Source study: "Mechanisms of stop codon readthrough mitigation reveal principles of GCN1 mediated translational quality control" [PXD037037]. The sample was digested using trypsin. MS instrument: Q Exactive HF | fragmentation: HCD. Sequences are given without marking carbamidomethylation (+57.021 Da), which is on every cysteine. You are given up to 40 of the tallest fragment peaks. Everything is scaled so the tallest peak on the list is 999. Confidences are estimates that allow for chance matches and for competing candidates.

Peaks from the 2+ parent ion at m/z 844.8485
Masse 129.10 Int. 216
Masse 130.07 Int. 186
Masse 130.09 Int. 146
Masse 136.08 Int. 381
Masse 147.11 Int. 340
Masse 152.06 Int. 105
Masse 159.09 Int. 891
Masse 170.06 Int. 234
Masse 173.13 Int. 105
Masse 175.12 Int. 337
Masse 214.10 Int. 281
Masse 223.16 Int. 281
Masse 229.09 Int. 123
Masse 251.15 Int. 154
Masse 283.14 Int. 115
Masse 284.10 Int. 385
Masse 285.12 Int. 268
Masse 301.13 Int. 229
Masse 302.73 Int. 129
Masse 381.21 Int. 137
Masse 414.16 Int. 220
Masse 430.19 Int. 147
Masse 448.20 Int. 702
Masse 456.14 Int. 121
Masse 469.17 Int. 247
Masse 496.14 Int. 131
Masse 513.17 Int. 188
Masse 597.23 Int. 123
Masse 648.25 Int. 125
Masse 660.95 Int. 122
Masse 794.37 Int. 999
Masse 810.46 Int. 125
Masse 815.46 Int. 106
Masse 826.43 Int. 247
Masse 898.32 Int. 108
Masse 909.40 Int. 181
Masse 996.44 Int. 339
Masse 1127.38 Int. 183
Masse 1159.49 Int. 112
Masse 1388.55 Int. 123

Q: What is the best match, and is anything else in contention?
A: WNNDYSDPNSDAYK (0.99)

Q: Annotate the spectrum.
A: 147.11 (y1 +K); 381.21 (y3 +AY); 794.37 (y7); 909.40 (y8 +D); 996.44 (y9 +S); 1159.49 (y10 +Y); 1388.55 (y12 +ND); 301.13 (b2 +WN); 129.10 (y1-H2O); 130.09 (y1-NH3); 284.10 (b2-NH3); 513.17 (b4-NH3); 229.09 (NN internal); 414.16 (SDPN internal); 136.08 (Y immonium); 159.09 (W immonium)

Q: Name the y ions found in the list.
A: y1, y3, y7, y8, y9, y10 and y12.

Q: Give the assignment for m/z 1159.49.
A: The peak at m/z 1159.49 is y10: the last 10 residues (YSDPNSDAYK), charge 1+.

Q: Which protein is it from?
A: VWFA domain-containing protein (CELE_H43E16.1, Q9N5K0, Caenorhabditis elegans), residues 69 to 82.